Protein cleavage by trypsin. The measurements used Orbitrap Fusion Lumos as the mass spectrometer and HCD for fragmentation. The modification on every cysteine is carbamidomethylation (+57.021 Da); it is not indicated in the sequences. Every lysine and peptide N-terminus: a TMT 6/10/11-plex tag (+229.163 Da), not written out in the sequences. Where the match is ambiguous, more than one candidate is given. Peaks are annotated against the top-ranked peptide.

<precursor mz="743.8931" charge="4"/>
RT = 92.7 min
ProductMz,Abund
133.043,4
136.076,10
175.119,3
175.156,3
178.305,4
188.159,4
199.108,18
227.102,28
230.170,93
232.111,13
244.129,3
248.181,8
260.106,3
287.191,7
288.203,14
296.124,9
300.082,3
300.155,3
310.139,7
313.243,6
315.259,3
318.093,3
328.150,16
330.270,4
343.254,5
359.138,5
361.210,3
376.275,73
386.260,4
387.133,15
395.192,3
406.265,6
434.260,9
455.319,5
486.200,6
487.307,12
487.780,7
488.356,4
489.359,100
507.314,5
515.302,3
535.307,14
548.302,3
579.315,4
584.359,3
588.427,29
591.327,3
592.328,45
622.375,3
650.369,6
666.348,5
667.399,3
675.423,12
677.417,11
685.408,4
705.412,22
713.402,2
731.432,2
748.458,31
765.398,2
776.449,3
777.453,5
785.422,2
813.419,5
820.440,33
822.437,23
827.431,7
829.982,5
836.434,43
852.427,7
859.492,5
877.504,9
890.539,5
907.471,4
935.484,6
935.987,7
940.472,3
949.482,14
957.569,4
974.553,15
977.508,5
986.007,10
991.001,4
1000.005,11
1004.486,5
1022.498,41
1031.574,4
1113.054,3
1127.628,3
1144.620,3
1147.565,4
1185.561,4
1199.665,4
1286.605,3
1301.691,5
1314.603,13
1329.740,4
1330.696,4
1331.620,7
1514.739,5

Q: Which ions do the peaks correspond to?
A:
y1 +K 376.275
y2 +L 489.359
y3 +V 588.427
y4 +C 748.458
y5 +E 877.504
y6 +P 974.553
y6++ 487.780
y9 +PET 1301.691
y10++ +K 829.982
y17+++ 813.419
b1 +G 287.191
b2 +F 434.260
b3 +T 535.307
b4 +G 592.328
b5 +I 705.412
b6 +D 820.440
b7 +S 907.471
b8 +D 1022.498
b9 +Y 1185.561
b10 +E 1314.603
b11++ +K 836.434
b13++ +PE 949.482
b14++ +T 1000.005
b16++ +PE 1113.054
y4-NH3 731.432
y5-H2O 859.492
b8-H2O 1004.486
b11-H2O++ 827.431
b13-H2O++ 940.472
b14-H2O++ 991.001
a2 406.265
a3 507.314
a5 677.417
a10 1286.605
int. TP 199.108
int. PE 227.102
int. CV-CO 232.111
int. CV 260.106
int. DSD-H2O 300.082
int. PET-H2O 310.139
int. DSD 318.093
int. PET 328.150
int. PEC 387.133
int. KP 455.319
int. PECV 486.200
int. EK 487.307
int. EKP 584.359
int. YEK 650.369
int. KPET 685.408
int. EKPE 713.402
int. DYEK 765.398
imm C(cam) 133.043
imm Y 136.076
whole tag 230.170

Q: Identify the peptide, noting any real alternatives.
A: GFTGIDSDYEKPETPECVLK
Estimated probability: 99%

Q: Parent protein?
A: Bifunctional 3'-phosphoadenosine 5'-phosphosulfate synthase 2 (Papss2, O88428), residues 175 to 194; it is shared, with other genes numbering 1.

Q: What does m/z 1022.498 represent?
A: The ion observed at m/z 1022.498 is b8. It represents the first 8 residues (GFTGIDSD), charge 1+.